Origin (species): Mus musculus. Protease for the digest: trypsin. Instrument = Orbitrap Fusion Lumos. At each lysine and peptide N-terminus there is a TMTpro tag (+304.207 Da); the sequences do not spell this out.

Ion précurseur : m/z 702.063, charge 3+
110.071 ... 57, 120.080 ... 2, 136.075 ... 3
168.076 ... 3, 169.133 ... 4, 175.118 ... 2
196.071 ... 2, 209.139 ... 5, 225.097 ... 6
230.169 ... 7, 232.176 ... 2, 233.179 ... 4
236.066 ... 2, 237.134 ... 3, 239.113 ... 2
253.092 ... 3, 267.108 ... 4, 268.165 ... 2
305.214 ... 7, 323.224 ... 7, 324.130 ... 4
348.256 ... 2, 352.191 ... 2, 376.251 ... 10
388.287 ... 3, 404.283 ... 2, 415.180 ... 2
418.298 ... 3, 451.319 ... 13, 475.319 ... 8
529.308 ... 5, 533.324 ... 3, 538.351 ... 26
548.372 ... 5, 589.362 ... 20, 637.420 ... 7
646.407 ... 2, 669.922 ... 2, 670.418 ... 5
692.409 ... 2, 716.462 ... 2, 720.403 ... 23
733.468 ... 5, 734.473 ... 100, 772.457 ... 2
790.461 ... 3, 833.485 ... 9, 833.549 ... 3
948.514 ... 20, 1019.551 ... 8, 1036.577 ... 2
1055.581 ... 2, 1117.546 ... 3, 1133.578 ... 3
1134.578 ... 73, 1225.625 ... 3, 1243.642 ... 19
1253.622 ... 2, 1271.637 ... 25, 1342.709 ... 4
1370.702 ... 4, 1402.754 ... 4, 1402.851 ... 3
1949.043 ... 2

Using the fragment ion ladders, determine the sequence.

The precursor at m/z 702.063 with charge 3+ has a neutral mass of 2103.167 Da.

Take water plus a proton (19.018) as the start and read the y series from the C-terminus:
y1 451.319: +432.301 = K(+304.21)
y2 538.351: +87.032 = S
y3 637.420: +99.069 = V
y4 734.473: +97.053 = P
y5 833.549: +99.076 = V
Gap from the last y ion to MH+: 1270.63 = unidentified residues

From the N-terminus, the b series, with one proton (1.007) as its origin:
b1 376.251: +375.244 = A with the terminal +304.21
b2 475.319: +99.068 = V
b3 589.362: +114.043 = N
b4 720.403: +131.041 = M
b5 833.485: +113.082 = L/I
b6 948.514: +115.029 = D
b7 1019.551: +71.037 = A
b8 1134.578: +115.027 = D
b9 1271.637: +137.059 = H
b10 1370.702: +99.065 = V

Peptide match AVNMLDADHVPVSK; calc. mass 2103.164 Da. Caveat: nothing in these steps tells L from I.

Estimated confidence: 0.99
Matched peaks: imm H 110.071 | int HV-CO 209.139 | int DH-CO 225.097 | int HV 237.134 | int DH 253.092 | whole tag 305.214 | int ADH 324.130 | a1 348.256 | b1 376.251 | int LDAD 415.180 | y1 451.319 | b2 475.319 | y2 538.351 | b3 589.362 | y3 637.420 | a4 692.409 | y4-H2O 716.462 | b4 720.403 | y4 734.473 | b5 833.485 | y5 833.549 | b6 948.514 | b7 1019.551 | b8-NH3 1117.546 | b8 1134.578 | a9 1243.642 | b9-H2O 1253.622 | b9 1271.637 | a10 1342.709 | b10 1370.702